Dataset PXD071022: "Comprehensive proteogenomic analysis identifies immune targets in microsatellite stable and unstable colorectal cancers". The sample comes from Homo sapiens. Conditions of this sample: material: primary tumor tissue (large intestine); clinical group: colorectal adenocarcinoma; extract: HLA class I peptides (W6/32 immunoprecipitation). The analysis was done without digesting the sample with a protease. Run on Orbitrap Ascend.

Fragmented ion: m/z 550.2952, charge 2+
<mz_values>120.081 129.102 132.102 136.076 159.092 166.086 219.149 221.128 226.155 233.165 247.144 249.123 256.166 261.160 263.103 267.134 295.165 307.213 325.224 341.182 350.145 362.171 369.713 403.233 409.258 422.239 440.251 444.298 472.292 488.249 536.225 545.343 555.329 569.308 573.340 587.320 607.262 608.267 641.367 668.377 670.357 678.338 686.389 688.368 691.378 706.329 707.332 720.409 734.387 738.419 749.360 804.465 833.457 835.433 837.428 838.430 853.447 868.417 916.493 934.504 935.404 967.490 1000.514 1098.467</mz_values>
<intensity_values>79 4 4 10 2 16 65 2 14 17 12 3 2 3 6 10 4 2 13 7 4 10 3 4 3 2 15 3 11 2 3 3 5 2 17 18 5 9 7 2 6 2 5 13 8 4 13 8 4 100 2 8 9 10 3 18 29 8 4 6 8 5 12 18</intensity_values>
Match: VFDPKVFTF
Confidence: 99%
Also possible: none
Modified residues: none; Elemental formula: C56H78N10O13; Matched intensity: 70%; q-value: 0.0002; Protein match: Beta/gamma crystallin domain-containing protein 1 (CRYBG1, Q9Y4K1); Location: 1151-1159; Species: Homo sapiens; Observed mass: 1098.576 Da
Fragment ions: 738.419 = y6 | 120.081 = imm. F | 219.149 = a2 | 853.447 = y7 | 587.320 = b5 | 573.340 = internal PKVFT | 166.086 = y1 | 440.251 = internal DPKV | 226.155 = internal PK | 325.224 = internal PKV | 1000.514 = y8 | 247.144 = b2 | 472.292 = internal PKVF | 267.134 = y2 | 362.171 = b3 | 835.433 = y7-H2O | 833.457 = b7 | 720.409 = y6-H2O | 341.182 = internal DPK | 641.367 = y5 | 934.504 = b8 | 263.103 = internal FD | 686.389 = b6 | 916.493 = b8-H2O | 249.123 = y2-H2O | 369.713 = y6++ | 488.249 = internal FDPK | 569.308 = b5-H2O | 668.377 = b6-H2O